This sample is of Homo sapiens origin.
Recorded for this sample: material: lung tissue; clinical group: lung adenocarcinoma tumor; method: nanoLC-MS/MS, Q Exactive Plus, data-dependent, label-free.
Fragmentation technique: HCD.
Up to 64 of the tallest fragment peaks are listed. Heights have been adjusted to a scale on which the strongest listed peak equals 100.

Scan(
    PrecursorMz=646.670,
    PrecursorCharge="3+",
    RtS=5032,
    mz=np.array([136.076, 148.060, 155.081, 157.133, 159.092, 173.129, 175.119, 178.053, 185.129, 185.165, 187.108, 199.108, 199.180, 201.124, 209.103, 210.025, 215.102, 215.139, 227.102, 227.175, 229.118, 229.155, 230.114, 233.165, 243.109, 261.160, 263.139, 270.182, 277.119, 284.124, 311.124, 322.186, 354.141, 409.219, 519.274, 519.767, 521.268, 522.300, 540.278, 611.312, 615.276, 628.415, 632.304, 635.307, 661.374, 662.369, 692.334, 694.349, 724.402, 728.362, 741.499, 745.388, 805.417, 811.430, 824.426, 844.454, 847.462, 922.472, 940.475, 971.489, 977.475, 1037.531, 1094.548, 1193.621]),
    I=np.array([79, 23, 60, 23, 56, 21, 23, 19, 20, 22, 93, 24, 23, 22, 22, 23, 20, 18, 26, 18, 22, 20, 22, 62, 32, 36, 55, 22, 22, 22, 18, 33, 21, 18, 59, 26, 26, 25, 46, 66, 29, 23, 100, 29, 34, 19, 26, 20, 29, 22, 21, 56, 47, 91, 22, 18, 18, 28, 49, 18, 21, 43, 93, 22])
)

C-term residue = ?
The residue is valine (V).

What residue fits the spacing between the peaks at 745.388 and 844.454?
A residue mass of 99.068, that of valine (V), matches the observed gap of 99.066.

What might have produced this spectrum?
LFENQLVGPESIAHIGDV
Confidence: confident
Other possibilities: n/a

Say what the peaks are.
540.28 y5; 611.31 y6; 724.40 y7; 811.43 y8; 940.48 y9; 1037.53 y10; 1094.55 y11; 1193.62 y12; 261.16 b2; 632.30 b5; 745.39 b6; 844.45 b7; 215.10 y2-H2O; 922.47 y9-H2O; 615.28 b5-NH3; 728.36 b6-NH3; 233.17 a2; 155.08 int GP; 157.13 int IA-CO; 173.13 int SI-CO; 185.13 int IA; 199.11 int PE-CO; 201.12 int SI; 209.10 int AH; 227.10 int PE; 243.11 int NQ; 270.18 int LVG; 277.12 int FE; 284.12 int GPE; 322.19 int IAH; 409.22 int SIAH

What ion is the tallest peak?
You are looking at b5 at m/z 632.304, which corresponds to the first 5 residues (LFENQ), charge 1+.

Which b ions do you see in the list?
b2, b5, b6 and b7.